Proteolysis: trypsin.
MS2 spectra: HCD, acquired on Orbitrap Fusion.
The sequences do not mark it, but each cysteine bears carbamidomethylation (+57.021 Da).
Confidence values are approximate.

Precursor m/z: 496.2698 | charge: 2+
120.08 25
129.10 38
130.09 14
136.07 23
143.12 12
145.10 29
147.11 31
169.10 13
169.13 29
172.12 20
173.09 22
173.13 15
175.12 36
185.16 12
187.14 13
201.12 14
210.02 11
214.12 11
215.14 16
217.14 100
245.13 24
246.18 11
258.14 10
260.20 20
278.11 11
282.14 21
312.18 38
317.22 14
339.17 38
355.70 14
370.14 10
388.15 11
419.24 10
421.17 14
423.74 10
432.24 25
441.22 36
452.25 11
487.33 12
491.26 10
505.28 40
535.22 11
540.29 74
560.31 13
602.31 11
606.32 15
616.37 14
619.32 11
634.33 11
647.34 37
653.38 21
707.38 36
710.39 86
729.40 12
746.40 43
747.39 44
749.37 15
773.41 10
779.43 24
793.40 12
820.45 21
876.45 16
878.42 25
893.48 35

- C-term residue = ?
  Arginine, symbol R.

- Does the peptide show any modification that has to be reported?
  Yes, the peptide bears cyclisation to pyroglutamate on the N-terminus.

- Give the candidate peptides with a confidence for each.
  [Gln->pyro-Glu]-QAVGLVEHR
Confidence: 95%
Close rivals: none

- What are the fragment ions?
  y1 at 175.12; y2 at 312.18; y3 at 441.22; y4 at 540.29; y5 at 653.38; y6 at 710.39; y6²⁺ at 355.70; b3 at 282.14; b4 at 339.17; b5 at 452.25; y8-NH3²⁺ at 432.24

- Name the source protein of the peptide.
  Unconventional prefoldin RPB5 interactor 1 (URI1, O94763), residues 112 to 120.

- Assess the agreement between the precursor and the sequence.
  The m/z should be 496.2696 in theory, so the error is +0.4 ppm.